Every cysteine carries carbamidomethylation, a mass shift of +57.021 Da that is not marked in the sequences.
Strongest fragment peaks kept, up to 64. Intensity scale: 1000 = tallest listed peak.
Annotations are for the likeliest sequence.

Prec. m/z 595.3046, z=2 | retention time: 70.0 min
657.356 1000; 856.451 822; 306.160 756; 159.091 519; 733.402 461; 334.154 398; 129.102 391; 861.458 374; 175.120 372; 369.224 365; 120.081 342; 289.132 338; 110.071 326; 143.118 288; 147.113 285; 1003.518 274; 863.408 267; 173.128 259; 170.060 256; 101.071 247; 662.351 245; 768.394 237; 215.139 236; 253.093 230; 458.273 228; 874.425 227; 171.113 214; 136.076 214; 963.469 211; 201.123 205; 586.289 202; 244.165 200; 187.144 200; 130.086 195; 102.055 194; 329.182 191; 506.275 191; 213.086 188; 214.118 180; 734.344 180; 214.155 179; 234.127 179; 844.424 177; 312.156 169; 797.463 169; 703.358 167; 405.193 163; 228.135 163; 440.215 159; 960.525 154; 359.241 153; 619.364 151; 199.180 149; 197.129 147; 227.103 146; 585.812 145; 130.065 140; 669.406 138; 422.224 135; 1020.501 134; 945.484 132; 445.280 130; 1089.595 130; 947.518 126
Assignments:
ion	m/z
y1	147.11
y4	445.28
y6	657.36
y6++	329.18
y8	856.45
y9	1003.52
b2	334.15
b3	405.19
y1-H2O	129.10
y1-NH3	130.09
y2-NH3	201.12
y7-NH3	768.39
a2	306.16
int(PDV)	312.16
int(QPDV)	440.22
Q immonium	101.07
F immonium	120.08
W immonium	159.09
Ranked matches: {"WFAQPDVQAK": "99%"}
Formula: C56H80N14O15; Intensity explained: 40%; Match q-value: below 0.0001; Measured neutral mass: 1188.595 Da; Residues the ladder does not order: P5-D6, V7-A9

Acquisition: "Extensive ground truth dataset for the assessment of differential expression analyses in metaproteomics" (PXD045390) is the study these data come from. Enzymatic digestion was performed using trypsin. Fragment spectra were generated by HCD and measured on Orbitrap Exploris 480.